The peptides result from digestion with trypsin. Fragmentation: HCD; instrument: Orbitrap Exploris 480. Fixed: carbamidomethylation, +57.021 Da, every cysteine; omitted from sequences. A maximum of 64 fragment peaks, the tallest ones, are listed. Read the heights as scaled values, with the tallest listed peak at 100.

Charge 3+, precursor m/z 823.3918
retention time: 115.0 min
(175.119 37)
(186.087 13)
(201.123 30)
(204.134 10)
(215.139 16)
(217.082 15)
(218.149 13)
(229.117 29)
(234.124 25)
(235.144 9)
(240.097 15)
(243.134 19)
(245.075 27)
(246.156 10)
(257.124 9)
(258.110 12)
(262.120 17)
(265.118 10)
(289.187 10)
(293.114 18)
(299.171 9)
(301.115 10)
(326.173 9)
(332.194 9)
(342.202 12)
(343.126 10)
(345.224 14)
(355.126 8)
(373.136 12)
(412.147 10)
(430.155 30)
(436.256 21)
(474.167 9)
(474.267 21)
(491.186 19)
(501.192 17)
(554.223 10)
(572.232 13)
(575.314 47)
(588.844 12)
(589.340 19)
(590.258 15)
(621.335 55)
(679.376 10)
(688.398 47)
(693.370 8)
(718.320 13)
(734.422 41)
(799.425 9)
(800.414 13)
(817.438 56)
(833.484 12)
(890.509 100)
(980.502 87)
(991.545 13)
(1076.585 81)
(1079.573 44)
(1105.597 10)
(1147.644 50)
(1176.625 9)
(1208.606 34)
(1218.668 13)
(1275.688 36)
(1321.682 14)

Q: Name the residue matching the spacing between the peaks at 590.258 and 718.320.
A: Gap: 128.062 | Match: glutamine (Q) | Residue mass: 128.059

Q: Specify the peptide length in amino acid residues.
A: It has 21 residues.

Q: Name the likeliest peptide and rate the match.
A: NFNDVQEGDQLEVYEITEVAR 99%

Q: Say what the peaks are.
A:
  175.119 y1 +R
  246.156 y2 +A
  345.224 y3 +V
  474.267 y4 +E
  575.314 y5 +T
  688.398 y6 +I
  817.438 y7 +E
  980.502 y8 +Y
  1079.573 y9 +V
  1208.606 y10 +E
  262.120 b2 +NF
  491.186 b4 +ND
  590.258 b5 +V
  718.320 b6 +Q
  799.425 y7-H2O
  800.414 y7-NH3
  474.167 b4-NH3
  234.124 a2
  301.115 internal GDQ
  342.202 internal LEV
  430.155 internal QEGD

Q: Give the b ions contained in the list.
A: b2, b4, b5 and b6.

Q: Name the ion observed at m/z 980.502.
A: The annotation at m/z 980.502 is y8, which stands for the last 8 residues (YEITEVAR), charge 1+.

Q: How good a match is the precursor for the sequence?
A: Expected m/z 823.3907; deviation +1.3 ppm.